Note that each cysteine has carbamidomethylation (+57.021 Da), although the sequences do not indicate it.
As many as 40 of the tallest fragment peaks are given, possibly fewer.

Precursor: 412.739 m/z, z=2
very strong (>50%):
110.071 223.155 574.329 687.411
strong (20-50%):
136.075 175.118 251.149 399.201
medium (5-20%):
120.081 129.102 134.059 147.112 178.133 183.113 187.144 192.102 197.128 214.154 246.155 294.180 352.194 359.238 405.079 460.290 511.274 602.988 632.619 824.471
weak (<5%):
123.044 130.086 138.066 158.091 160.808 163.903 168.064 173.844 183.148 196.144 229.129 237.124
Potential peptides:
1) HINTLAR, very high
Calculated monoisotopic mass: 823.4664 Da | Protein match: Polyunsaturated fatty acid lipoxygenase ALOX15B (ALOX15B, O15296) | Taxon: Homo sapiens
Peak identities:
- 175.118: y1
- 246.155: y2
- 359.238: y3
- 460.290: y4
- 574.329: y5
- 687.411: y6
- 251.149: b2
- 158.091: y1-NH3
- 229.129: y2-NH3
- 223.155: a2
- 824.471: p
- 110.071: H immonium

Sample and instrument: Derived from Homo sapiens. Fragment ions were generated by HCD.